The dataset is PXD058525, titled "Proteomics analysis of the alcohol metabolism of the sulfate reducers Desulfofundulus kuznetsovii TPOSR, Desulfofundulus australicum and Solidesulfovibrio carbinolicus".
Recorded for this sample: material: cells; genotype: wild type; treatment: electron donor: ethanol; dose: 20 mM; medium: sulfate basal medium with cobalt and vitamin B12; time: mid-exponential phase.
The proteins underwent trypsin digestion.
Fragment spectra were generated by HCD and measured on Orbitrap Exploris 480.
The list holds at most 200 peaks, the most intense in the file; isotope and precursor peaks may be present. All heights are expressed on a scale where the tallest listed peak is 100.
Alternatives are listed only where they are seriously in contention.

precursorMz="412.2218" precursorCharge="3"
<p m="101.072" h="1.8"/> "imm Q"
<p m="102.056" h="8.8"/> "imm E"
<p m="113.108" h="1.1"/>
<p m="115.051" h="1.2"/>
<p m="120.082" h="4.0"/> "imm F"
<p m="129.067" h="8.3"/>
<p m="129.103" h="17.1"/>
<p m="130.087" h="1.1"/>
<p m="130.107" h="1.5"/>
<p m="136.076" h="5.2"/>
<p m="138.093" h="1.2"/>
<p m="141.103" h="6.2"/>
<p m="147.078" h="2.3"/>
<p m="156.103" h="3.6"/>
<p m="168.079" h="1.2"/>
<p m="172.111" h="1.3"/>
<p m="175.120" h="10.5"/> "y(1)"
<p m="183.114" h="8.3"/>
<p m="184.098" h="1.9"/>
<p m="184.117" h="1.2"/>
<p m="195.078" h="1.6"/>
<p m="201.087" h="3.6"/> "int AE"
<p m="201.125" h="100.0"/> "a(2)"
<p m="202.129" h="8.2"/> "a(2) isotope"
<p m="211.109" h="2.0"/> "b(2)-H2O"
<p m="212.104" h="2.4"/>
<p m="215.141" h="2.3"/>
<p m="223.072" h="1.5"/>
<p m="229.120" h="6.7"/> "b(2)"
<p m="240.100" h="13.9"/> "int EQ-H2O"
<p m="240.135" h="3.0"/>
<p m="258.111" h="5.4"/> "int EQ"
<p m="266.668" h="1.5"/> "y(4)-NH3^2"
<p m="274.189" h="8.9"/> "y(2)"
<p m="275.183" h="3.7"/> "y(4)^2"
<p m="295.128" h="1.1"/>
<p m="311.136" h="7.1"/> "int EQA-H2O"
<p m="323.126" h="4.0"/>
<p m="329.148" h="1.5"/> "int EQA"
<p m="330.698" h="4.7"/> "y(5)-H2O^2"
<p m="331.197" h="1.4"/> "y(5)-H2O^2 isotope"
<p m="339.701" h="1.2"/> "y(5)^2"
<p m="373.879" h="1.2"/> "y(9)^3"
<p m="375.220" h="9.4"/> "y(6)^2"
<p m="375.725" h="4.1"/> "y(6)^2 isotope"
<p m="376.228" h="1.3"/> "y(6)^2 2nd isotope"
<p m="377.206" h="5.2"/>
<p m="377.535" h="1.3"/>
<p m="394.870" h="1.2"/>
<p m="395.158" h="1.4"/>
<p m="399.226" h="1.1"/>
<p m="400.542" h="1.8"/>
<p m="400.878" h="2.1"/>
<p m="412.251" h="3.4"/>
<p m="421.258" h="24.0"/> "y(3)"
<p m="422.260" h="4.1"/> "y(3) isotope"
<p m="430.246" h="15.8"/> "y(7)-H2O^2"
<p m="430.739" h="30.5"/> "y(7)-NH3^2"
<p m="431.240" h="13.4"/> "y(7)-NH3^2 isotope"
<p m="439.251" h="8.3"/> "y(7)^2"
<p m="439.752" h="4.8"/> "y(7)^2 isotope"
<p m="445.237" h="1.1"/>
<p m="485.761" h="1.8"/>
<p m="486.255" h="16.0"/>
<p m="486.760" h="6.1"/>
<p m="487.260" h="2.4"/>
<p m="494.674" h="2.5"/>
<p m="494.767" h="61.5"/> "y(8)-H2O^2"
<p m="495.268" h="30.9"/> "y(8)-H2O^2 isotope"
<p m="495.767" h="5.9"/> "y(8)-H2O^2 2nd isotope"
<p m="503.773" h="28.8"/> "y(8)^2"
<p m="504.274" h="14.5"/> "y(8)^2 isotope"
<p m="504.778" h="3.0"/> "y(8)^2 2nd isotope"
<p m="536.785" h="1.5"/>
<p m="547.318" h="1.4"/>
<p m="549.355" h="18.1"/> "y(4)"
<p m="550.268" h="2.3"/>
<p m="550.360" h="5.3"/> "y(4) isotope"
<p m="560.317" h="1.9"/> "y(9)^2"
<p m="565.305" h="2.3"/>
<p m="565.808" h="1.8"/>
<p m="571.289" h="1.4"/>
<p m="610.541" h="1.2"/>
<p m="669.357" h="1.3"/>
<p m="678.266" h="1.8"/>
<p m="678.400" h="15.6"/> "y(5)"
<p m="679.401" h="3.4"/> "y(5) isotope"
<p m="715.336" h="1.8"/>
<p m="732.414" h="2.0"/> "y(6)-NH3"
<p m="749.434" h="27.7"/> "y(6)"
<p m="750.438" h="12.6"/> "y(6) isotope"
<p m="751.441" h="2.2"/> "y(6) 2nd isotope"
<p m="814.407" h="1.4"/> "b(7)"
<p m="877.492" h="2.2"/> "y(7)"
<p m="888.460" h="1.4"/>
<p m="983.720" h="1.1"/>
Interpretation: DLEQAEKFVR
Certainty: 99%
Modifications: none
Molecular formula: C54H87N15O18
Intensity explained: 79%
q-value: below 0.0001
Protein match: DUF169 domain-containing protein (C3Y92_03800, A0A4P6HJ04)
Measured neutral mass: 1233.644 Da